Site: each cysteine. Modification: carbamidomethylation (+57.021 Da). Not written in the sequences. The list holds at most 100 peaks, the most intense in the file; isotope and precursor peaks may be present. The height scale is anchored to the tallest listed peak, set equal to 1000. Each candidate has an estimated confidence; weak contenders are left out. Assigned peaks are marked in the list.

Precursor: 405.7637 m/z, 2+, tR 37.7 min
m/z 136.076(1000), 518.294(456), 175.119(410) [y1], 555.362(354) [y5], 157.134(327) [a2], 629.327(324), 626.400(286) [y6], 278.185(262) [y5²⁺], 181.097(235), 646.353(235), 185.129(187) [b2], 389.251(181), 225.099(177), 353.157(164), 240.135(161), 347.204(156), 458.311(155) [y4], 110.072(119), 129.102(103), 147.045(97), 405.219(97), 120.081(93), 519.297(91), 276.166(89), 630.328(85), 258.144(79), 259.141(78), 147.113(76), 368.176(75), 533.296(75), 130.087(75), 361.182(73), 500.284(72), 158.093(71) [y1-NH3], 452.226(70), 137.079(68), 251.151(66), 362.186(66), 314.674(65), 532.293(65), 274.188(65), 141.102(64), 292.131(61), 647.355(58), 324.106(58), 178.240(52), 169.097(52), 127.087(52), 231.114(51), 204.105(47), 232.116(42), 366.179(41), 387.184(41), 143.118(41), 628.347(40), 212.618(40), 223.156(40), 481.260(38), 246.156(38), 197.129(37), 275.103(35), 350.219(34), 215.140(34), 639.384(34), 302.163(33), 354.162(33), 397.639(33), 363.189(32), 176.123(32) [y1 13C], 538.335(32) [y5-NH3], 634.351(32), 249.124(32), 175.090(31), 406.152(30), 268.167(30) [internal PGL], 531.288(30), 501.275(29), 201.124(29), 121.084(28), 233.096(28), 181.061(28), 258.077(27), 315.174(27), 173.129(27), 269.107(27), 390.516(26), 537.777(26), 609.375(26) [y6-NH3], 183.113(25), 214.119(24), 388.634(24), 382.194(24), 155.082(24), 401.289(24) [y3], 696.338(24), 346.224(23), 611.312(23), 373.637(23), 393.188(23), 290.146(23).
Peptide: AIAPGLIR
Chance of being right: 0.99
PTMs: none | Formula: C37H67N11O9 | Calculated monoisotopic mass: 809.5123 Da | Explained intensity: 24% | Bond coverage: 5 of 7 | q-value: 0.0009 | Protein's organism: Moorella thermoacetica

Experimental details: The sample comes from Moorella thermoacetica ATCC 39073. The sample: strain: ATCC 39073. Protease used: trypsin. Instrument: Orbitrap Fusion Lumos; fragmentation: HCD.